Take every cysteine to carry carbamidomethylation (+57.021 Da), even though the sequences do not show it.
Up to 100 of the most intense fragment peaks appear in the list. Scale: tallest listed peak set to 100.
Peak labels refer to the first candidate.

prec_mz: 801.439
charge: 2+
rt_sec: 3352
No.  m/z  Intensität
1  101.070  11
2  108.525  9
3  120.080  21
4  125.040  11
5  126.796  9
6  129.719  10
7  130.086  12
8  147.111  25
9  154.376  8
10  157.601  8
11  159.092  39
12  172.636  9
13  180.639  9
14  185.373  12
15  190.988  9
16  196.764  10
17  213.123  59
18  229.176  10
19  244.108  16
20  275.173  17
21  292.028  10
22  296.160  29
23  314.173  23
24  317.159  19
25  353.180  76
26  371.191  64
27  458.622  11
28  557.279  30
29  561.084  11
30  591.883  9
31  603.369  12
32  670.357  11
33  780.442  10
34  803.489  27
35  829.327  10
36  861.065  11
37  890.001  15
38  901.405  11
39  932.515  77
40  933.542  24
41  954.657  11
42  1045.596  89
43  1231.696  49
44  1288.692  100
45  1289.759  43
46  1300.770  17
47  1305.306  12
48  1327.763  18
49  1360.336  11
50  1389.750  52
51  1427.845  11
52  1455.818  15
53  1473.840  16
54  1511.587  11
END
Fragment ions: imm Q = 101.070; y1-NH3 = 130.086; y1 = 147.111; imm W = 159.092; b2 = 213.123; internal-GW = 244.108; y2 = 275.173; b3-H2O = 296.160; b3 = 314.173; b4-H2O = 353.180; b4 = 371.191; b5 = 557.279; y5 = 603.369; b6 = 670.357; y7 = 803.489; y8 = 932.515; y9 = 1045.596; y10 = 1231.696; y11 = 1288.692; y12 = 1389.750
Likeliest peptide: [+42.0106]-AVTGWLESLRTAQK [0.99]
Molecular formula: C71H116N20O22
Calculated monoisotopic mass: 1600.8573 Da
Intensity explained: 65%
Source protein: Protein DPCD (DPCD, Q9BVM2)
Protein positions: 2-15
Taxon: Homo sapiens
Precursor neutral mass: 1600.863 Da
Stretches of unproven order: A1-V2, S8-L9, R10-A12

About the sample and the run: Organism(s): Homo sapiens. Enzymatic digestion was performed using trypsin. Method used for fragmentation: HCD.